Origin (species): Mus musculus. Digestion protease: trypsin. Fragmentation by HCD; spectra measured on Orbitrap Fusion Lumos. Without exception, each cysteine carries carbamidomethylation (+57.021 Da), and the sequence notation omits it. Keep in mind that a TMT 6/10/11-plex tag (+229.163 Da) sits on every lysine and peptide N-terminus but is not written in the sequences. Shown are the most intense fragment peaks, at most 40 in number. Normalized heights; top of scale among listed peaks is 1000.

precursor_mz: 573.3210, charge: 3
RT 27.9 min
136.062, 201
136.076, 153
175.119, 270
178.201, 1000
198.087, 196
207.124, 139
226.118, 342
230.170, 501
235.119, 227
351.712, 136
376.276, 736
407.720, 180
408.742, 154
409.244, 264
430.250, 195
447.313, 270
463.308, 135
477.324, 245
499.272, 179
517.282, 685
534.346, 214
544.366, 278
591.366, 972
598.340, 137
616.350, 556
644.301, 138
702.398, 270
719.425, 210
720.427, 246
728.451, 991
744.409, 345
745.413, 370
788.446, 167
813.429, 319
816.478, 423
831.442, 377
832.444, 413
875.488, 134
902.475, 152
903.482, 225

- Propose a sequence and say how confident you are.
  - EASVQSAPQGGTK (confident)

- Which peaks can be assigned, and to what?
  226.118: int. PQ
230.170: intact tag
376.276: y(1)
408.742: y(6)²⁺
430.250: b(2)
477.324: y(2)
499.272: b(3)-H2O
517.282: b(3)
534.346: y(3)
591.366: y(4)
598.340: b(4)-H2O
616.350: b(4)
702.398: y(5)-NH3
719.425: y(5)
744.409: b(5)
813.429: b(6)-H2O
816.478: y(6)
831.442: b(6)
902.475: b(7)

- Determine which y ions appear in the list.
  y1, y2, y3, y4, y5 and y6.

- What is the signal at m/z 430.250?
  Assignment for m/z 430.250: b(2), i.e. the first 2 residues (EA), charge 1+.

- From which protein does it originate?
  Solute carrier family 22 member 18 (Slc67a1, Q78KK3), residues 192 to 204; it is shared, with other genes numbering 1.

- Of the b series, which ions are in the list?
  b2, b3, b4, b5, b6 and b7.